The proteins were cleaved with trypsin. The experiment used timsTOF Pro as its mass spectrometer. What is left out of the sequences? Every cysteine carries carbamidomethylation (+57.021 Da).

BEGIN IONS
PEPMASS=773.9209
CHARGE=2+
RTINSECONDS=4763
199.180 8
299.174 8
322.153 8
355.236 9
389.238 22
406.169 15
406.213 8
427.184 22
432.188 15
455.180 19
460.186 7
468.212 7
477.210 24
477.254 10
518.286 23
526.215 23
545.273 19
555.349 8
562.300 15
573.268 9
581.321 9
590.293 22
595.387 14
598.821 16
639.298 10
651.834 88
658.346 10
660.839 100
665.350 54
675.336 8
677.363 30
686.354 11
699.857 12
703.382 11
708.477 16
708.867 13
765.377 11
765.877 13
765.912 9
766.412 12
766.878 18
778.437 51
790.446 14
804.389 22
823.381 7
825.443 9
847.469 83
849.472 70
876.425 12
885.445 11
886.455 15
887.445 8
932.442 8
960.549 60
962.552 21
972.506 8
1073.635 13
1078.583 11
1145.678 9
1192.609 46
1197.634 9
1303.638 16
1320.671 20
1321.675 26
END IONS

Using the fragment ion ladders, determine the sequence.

Precursor (2+) at m/z 773.9209: neutral mass 1545.827 Da.

y ions, from the C-terminus, starting at water plus a proton (19.018):
y ion 389.238: +370.220 = an unread stretch
y ion 518.286: +129.048 = E
y ion 665.350: +147.064 = F
y ion 778.437: +113.087 = L/I
y ion 849.472: +71.035 = A
y ion 962.552: +113.080 = L/I
y ion 1192.609: +230.057 = perhaps D + D
y ion 1320.671: +128.062 = Q
Remaining mass between the last y ion and MH+: 226.16 = perhaps L/I + L/I

Together the steps give [226.16 Da]Q[230.057 Da]LALFE[370.220 Da], with each open stretch written as its mass. Each L may be isoleucine.

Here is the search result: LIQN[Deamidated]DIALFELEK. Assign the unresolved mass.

LI accounts for the 226.16 gap (calc. 226.168).
N[Deamidated]D accounts for the 230.057 gap (calc. 230.054).
LEK accounts for the 370.220 gap (calc. 370.222).
Peptide mass: 1545.829 Da (calculated).

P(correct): 0.90
Fragment annotation: a(2) 199.18, b(3) 355.24, y(3) 389.24, y(4) 518.29, y(11)-H2O 2+ 651.83, y(11) 2+ 660.84, y(5) 665.35, y(12)-NH3 2+ 708.87, y(6) 778.44, y(7) 849.47, y(8) 962.55, y(10) 1192.61, y(11)-NH3 1303.64, y(11) 1320.67, y(11) M+1 1321.68